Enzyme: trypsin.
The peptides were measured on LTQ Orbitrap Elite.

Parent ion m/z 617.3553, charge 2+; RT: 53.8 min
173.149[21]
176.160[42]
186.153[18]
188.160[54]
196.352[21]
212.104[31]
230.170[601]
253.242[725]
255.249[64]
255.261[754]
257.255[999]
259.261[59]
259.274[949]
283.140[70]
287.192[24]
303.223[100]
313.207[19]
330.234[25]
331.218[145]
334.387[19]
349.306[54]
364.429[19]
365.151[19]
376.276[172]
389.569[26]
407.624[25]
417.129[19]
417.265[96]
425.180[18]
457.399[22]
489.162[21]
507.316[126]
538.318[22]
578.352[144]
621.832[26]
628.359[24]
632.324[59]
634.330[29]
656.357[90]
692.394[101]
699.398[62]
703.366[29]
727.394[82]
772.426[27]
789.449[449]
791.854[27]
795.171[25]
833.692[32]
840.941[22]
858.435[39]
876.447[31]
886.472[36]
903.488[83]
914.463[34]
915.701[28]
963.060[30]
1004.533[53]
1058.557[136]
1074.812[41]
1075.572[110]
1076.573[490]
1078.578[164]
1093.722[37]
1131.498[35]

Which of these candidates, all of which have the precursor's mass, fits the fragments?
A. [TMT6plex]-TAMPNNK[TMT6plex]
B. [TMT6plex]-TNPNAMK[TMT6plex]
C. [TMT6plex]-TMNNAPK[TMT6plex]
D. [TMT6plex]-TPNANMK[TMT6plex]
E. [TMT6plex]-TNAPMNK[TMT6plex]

B ([TMT6plex]-TNPNAMK[TMT6plex]). Matched b and y ions: 4 for A, 10 for B, 4 for C, 7 for D and 5 for E.

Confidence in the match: 99%
Marked peaks: tag ion 230.17 | int. PNA 283.14 | a1 303.22 | b1 331.22 | y1 376.28 | a2 417.27 | y2 507.32 | y3 578.35 | a4 628.36 | b4 656.36 | y4 692.39 | a5 699.40 | b5 727.39 | y5-NH3 772.43 | y5 789.45 | b6 858.44 | y6-NH3 886.47 | y6 903.49